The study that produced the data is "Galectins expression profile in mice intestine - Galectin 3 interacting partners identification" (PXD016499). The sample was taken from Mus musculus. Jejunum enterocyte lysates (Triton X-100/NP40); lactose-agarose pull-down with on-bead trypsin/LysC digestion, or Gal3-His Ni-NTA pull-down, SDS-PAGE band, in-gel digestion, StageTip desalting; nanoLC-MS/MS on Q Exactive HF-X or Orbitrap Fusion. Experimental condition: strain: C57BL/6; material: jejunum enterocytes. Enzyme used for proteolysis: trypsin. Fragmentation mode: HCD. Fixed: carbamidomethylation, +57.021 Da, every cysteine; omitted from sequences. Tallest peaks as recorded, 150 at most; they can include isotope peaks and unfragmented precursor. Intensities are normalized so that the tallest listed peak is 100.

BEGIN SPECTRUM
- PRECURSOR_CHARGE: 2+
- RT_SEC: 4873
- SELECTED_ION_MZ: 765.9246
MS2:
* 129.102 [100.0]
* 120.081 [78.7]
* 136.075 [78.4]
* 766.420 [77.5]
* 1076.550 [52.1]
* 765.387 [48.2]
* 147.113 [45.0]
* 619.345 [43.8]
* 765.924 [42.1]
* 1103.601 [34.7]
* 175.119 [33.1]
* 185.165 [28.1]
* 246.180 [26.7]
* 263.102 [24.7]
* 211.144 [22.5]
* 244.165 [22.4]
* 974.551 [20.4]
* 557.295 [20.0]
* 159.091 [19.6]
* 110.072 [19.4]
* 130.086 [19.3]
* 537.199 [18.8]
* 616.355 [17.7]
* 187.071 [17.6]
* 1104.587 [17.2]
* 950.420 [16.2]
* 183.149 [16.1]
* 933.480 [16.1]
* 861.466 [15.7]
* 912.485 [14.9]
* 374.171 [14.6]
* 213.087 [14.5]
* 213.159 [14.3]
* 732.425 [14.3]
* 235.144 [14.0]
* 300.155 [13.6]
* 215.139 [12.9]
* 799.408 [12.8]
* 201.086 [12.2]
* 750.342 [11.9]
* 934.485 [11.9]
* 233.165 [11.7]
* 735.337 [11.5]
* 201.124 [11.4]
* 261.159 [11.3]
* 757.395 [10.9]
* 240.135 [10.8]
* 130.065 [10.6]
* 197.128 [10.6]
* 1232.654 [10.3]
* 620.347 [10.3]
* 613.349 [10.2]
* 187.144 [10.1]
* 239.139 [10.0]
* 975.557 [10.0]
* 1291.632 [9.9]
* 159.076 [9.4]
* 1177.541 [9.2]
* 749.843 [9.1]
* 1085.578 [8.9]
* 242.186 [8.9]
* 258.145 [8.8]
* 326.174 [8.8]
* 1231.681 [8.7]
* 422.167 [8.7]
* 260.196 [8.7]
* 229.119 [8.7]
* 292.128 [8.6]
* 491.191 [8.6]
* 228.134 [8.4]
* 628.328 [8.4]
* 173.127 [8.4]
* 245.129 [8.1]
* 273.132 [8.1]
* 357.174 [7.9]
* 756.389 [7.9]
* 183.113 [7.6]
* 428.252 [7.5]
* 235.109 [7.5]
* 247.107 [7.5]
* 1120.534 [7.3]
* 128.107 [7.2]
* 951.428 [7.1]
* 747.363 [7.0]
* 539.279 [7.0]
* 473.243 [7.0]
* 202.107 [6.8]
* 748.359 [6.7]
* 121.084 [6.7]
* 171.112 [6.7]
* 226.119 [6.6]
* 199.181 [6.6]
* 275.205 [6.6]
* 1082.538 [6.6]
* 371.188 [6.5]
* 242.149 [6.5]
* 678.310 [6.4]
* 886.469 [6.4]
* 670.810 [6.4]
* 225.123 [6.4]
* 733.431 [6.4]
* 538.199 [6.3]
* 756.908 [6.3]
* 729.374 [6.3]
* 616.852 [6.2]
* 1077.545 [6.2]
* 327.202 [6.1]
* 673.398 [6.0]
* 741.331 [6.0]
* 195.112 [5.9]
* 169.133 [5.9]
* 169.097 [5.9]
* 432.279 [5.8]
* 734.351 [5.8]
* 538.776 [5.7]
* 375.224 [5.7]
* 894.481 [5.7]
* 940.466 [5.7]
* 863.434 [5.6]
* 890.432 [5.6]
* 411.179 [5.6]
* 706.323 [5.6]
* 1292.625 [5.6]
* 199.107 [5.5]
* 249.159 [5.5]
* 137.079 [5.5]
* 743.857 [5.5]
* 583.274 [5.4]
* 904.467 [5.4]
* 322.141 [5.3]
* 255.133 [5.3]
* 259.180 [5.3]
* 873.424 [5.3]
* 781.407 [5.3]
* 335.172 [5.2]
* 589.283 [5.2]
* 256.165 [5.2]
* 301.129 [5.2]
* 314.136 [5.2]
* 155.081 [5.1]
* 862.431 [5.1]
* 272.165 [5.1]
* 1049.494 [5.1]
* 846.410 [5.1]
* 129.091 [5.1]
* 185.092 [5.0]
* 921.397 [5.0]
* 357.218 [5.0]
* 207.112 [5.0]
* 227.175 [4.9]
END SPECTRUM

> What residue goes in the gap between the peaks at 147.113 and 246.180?
The observed gap, 99.067, agrees with the residue mass of valine (V), 99.068.

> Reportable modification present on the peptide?
The answer is no.

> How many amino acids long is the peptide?
It has 13 residues.

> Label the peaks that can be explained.
120.081 imm F, 121.084 imm F isotope, 129.102 y1-H2O+, 130.086 y1-NH3+, 147.113 y1+, 159.076 a2+, 187.071 b2+, 246.180 y2+, 272.165 a3+, 300.155 b3+, 357.218 y3-H2O+, 374.171 internal-PFE, 375.224 y3+, 428.252 b4+, 539.279 b5-H2O+, 557.295 b5+, 616.355 y10++, 616.852 y10++ isotope, 619.345 y5+, 620.347 y5+ isotope, 732.425 y6+, 733.431 y6+ isotope, 756.908 p-H2O++, 757.395 p-NH3++, 765.924 p++, 766.420 p++ isotope, 781.407 b7-H2O+, 799.408 b7+, 861.466 y7+, 894.481 b8-H2O+, 912.485 b8+, 974.551 y8+, 975.557 y8+ isotope, 1085.578 y9-H2O+, 1103.601 y9+, 1231.681 y10+

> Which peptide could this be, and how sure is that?
DALKELELPFEVK, 0.99

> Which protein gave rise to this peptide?
Vacuolar protein sorting 13D (Vps13d, B1ART2), residues 45 to 57.

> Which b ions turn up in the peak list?
b2, b3, b4, b5, b7 and b8.

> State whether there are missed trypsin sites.
Missed cleavages: 1; C-terminal to K4.

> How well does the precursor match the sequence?
A theoretical m/z of 765.9243 puts the error at +0.4 ppm.